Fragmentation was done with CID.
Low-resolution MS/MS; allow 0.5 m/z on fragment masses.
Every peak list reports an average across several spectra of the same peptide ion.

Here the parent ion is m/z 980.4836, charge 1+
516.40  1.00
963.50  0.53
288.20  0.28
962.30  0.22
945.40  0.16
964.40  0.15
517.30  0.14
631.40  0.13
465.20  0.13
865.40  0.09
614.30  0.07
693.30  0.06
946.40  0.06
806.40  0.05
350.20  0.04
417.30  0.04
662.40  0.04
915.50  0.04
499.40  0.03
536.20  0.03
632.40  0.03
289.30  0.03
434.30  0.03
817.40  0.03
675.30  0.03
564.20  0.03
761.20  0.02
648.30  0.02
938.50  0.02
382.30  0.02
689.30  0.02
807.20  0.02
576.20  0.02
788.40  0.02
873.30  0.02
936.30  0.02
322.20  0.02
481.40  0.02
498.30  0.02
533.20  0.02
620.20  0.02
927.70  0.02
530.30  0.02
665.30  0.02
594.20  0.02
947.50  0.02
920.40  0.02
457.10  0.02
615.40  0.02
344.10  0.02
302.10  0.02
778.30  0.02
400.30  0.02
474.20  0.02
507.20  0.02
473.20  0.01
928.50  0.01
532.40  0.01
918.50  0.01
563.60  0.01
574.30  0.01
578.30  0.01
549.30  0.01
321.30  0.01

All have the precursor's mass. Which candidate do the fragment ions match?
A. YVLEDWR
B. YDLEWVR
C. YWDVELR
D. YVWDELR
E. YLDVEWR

Candidate C: YWDVELR. The b and y ion matches total 3 for A, 2 for B, 10 for C, 7 for D and 3 for E.

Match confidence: 0.99
Matched peaks:
- 516.40: y4
- 963.50: parent-NH3
- 288.20: y2
- 517.30: y4 isotope
- 631.40: y5
- 465.20: b3
- 806.40: b6
- 632.40: y5 isotope
- 817.40: y6
- 675.30: b5-H2O